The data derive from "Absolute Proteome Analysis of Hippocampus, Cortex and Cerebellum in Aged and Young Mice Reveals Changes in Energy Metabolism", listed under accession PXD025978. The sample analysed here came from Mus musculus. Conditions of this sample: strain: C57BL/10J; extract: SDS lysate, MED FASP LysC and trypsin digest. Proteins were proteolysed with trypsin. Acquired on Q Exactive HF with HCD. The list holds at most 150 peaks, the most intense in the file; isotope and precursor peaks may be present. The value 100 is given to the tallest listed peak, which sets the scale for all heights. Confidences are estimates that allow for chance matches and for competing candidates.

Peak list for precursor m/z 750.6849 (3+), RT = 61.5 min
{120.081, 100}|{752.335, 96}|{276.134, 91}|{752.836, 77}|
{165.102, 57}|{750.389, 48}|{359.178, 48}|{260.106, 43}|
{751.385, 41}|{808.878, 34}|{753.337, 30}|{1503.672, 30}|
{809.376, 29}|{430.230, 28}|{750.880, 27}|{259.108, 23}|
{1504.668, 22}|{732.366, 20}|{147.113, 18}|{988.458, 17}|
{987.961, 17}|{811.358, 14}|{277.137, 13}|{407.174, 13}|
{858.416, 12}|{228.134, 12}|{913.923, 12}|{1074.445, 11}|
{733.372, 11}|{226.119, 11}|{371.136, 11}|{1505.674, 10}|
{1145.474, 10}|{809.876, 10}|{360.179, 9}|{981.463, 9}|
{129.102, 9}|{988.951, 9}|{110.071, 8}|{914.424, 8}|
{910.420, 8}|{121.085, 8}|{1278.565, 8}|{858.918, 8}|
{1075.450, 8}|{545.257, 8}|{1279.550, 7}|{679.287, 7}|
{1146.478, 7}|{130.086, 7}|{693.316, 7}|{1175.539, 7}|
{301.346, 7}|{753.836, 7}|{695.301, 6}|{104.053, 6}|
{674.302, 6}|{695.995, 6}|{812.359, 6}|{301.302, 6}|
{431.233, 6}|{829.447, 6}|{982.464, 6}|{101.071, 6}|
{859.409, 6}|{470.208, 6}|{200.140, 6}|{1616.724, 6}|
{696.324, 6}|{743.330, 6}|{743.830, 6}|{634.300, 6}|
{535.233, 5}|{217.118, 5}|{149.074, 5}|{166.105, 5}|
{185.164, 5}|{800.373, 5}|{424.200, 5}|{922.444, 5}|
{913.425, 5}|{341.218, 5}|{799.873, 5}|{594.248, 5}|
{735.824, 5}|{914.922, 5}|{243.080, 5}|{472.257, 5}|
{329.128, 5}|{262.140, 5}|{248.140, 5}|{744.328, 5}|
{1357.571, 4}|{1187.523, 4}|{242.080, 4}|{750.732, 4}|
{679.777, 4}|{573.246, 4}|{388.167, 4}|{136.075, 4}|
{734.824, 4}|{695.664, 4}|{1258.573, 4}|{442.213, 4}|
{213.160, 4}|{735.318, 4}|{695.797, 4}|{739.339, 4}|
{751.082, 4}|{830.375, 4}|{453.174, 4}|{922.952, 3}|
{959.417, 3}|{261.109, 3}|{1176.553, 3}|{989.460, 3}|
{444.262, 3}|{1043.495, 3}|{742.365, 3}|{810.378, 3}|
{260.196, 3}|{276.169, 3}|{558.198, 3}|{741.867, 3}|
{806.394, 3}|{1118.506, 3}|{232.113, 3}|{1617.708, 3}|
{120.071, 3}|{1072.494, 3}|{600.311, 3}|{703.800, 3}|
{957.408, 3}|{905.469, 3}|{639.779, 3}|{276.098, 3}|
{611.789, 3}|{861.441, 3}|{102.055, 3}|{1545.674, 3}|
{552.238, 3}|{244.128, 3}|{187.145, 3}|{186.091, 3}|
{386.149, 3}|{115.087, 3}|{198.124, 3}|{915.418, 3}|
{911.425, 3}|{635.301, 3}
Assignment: FQMQVLPQCGHAVHEDAPDK
Estimated probability: 0.99
Mods: none
Chemical formula: C97H148N28O30S2
Calculated monoisotopic mass: 2249.0358 Da
Error: -1.3 ppm
Share of listed intensity explained: 65%
Bond coverage: 15 of 19
Source protein: Protein phosphatase methylesterase 1 (Ppme1, Q8BVQ5)
Residues: 339-358
Protein's organism: Mus musculus
Ions assigned: 147.11 y1 +K, 262.14 y2 +D, 430.23 y4 +AP, 545.26 y5 +D, 674.30 y6 +E, 811.36 y7 +H, 910.42 y8 +V, 981.46 y9 +A, 1175.54 y11 +GH, 1278.57 y12 +C, 639.78 y12^2, 1503.67 y14 +PQ, 752.34 y14^2, 808.88 y15^2 +L, 858.42 y16^2 +V, 922.44 y17^2 +Q, 987.96 y18^2 +M, 276.13 b2 +FQ, 407.17 b3 +M, 535.23 b4 +Q, 634.30 b5 +V, 129.10 y1-H2O, 130.09 y1-NH3, 244.13 y2-H2O, 695.30 y13-NH3^2, 743.33 y14-H2O^2, 799.87 y15-H2O^2, 913.92 y17-NH3^2, 259.11 b2-NH3, 248.14 a2, 185.16 internal VL-CO, 198.12 internal PQ-CO, 200.14 internal QV-CO, 213.16 internal VL, 226.12 internal PQ, 228.13 internal QV, 232.11 internal QM-CO, 260.11 internal QM, 329.13 internal PQC, 341.22 internal QVL, 386.15 internal PQCG, 388.17 internal QMQ, 442.21 internal LPQC, 453.17 internal HEDA, 472.26 internal MQVL, 594.25 internal PQCGHA, 101.07 immonium Q, 102.06 immonium E, 104.05 immonium M, 110.07 immonium H, 120.08 immonium F, 121.09 immonium F+i, 261.11 internal QM+i, 277.14 b2+i, 431.23 y4+i, 635.30 b5+i, 695.80 y13-NH3^2+i, 743.83 y14-H2O^2+i, 744.33 y14-H2O^2+2i, 752.84 y14^2+i, 753.34 y14^2+2i, 753.84 y14^2+3i, 800.37 y15-H2O^2+i, 809.38 y15^2+i, 809.88 y15^2+2i, 810.38 y15^2+3i, 812.36 y7+i, 858.92 y16^2+i, 911.43 y8+i, 914.42 y17-NH3^2+i, 914.92 y17-NH3^2+2i, 915.42 y17-NH3^2+3i, 922.95 y17^2+i, 982.46 y9+i, 988.46 y18^2+i, 1504.67 y14+i, 1505.67 y14+2i